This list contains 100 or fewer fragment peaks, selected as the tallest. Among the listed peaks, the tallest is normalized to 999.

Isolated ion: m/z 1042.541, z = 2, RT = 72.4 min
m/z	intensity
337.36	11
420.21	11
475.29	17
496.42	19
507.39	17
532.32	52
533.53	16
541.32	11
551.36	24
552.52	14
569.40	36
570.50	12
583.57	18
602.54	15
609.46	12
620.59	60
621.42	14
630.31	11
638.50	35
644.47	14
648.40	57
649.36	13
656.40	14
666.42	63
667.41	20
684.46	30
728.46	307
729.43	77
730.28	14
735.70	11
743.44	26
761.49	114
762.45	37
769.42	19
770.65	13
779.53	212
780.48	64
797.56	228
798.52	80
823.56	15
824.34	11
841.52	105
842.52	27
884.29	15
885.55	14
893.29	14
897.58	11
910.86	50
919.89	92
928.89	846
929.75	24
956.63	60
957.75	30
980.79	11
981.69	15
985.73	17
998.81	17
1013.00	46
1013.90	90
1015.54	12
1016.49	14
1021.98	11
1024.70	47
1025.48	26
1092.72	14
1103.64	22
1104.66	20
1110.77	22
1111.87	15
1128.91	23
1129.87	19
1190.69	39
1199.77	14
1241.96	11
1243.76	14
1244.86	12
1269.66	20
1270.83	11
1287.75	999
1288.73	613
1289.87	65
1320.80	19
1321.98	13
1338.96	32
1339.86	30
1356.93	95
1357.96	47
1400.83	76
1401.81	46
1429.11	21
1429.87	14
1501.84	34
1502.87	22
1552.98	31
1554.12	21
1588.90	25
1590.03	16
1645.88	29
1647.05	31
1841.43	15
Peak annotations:
532.32: y6
728.46: y8
841.52: y9
956.63: y10
1103.64: y11
1190.69: y12
1287.75: y13
1400.83: y14
1501.84: y15
1588.90: y16
1645.88: y17
928.89: y19(2+)
684.46: b7
797.56: b8
1356.93: b13
1552.98: b15
919.89: y19-18(2+)
666.42: b7-18
779.53: b8-18
1110.77: b11-18
667.41: b7-18 isotope
729.43: y8 isotope
798.52: b8 isotope
842.52: y9 isotope
957.75: y10 isotope
1111.87: b11-18 isotope
1288.73: y13 isotope
1357.96: b13 isotope
1401.81: y14 isotope
1502.87: y15 isotope
1554.12: b15 isotope
1590.03: y16 isotope
1647.05: y17 isotope
Best match: DLPLGSTLPSFDLPVGGGEGR
Probability correct: 99%
Mods: none | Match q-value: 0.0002 | Protein: Alkyl hydroperoxide reductase (BAE27_14375, A0A1E7YTC9) | Organism: Acidithiobacillus caldus

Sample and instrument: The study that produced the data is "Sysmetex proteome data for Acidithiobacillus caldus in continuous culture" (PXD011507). Taxonomy: Acidithiobacillus caldus. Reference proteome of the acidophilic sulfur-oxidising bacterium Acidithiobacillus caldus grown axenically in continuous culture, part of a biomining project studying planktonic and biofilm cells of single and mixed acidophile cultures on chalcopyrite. Enzyme: trypsin. The instrument was LTQ Orbitrap Elite, and the fragmentation method was CID. The fragment scans are low resolution (about ±0.5 m/z).